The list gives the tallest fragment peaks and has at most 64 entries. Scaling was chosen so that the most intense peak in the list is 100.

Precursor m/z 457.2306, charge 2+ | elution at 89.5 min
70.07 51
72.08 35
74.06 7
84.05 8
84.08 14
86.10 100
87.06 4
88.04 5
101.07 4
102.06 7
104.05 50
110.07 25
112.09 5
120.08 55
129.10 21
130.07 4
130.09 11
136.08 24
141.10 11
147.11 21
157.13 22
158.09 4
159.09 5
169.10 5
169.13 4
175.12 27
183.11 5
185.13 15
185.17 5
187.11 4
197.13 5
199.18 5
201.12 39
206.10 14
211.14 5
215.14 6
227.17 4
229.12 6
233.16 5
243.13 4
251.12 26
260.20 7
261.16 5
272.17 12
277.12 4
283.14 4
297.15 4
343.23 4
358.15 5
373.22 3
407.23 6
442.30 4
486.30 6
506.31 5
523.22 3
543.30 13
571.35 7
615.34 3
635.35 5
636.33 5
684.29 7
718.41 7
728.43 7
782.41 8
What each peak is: 147.11: y1, 260.20: y2, 407.23: y3, 506.31: y4, 635.35: y5, 782.41: y6, 129.10: y1-H2O, 130.09: y1-NH3, 343.23: y3-CH4SO, 442.30: y4-CH4SO, 571.35: y5-CH4SO, 718.41: y6-CH4SO, 251.12: a2, 201.12: int. EV-CO, 229.12: int. EV, 277.12: int. FE, 523.22: int. FEVM[Oxidation], 72.08: imm(V), 84.05: imm(E-H2O), 84.08: imm(K-NH3), 86.10: imm(L/I), 102.06: imm(E), 104.05: imm(M), 120.08: imm(F)
Peptide call: MFEVM[Oxidation]IK
Match confidence: 99%
Alternative assignments: none in contention
Molecular formula: C41H68N8O11S2
Precursor error: +1.9 ppm
Cleavages seen: 6 of 6
Taxon: Caenorhabditis elegans
Observed mass: 912.447 Da

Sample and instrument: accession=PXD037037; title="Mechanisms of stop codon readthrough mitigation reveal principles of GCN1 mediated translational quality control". The study's record names Caenorhabditis elegans and Homo sapiens. For digestion, trypsin was used. Run on Q Exactive HF, fragmented with HCD.